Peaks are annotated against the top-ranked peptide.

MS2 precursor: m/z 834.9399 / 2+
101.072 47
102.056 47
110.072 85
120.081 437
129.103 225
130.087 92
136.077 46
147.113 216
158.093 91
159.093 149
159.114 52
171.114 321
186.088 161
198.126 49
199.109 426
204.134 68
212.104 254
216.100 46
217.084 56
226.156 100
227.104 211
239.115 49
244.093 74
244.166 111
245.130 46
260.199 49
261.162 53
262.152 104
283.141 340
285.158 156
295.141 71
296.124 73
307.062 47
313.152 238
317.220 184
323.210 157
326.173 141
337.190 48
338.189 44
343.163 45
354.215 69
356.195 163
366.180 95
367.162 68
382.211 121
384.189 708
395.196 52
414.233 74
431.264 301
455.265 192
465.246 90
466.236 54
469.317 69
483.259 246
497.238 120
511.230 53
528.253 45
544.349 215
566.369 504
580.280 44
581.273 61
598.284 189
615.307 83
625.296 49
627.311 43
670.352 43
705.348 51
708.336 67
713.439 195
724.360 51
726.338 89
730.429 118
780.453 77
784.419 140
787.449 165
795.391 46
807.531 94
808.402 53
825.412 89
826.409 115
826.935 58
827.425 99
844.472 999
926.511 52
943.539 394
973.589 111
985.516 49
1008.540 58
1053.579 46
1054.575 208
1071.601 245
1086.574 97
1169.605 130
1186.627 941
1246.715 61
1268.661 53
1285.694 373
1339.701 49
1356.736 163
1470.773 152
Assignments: 147.113 y1, 260.199 y2, 317.220 y3, 431.264 y4, 544.349 y5, 730.429 y6, 787.449 y7, 844.472 y8, 943.539 y9, 1071.601 y10, 1186.627 y11, 1285.694 y12, 1356.736 y13, 1470.773 y14, 784.419 y15²⁺, 199.109 b2, 313.152 b3, 384.189 b4, 483.259 b5, 598.284 b6, 726.338 b7, 825.412 b8, 129.103 y1-H2O, 130.087 y1-NH3, 414.233 y4-NH3, 926.511 y9-NH3, 1054.575 y10-NH3, 1169.605 y11-NH3, 1268.661 y12-NH3, 1339.701 y13-NH3, 670.352 y13-NH3²⁺, 295.141 b3-H2O, 296.124 b3-NH3, 366.180 b4-H2O, 367.162 b4-NH3, 465.246 b5-H2O, 466.236 b5-NH3, 580.280 b6-H2O, 708.336 b7-H2O, 171.114 a2, 285.158 a3, 356.195 a4, 455.265 a5, 158.093 NA-CO internal, 186.088 NA internal, 212.104 PN internal, 216.100 DQ-CO internal, 244.093 DQ internal, 283.141 PNA internal, 343.163 VDQ internal, 382.211 PNAV internal, 497.238 PNAVD internal, 625.296 PNAVDQ internal, 101.072 imm(Q), 159.093 imm(W)
Best match: TPNAVDQVGGWLNGLK 99%
Mods: none; Precursor mass error: +1.3 ppm; Share of listed intensity explained: 71%; Cleavages seen: 15 of 15; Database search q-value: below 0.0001

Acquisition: The sample was taken from Saccharomyces cerevisiae. Sample details: material: mitochondria; method: Orbitrap Exploris 480, DDA positive mode. Protease for the digest: trypsin.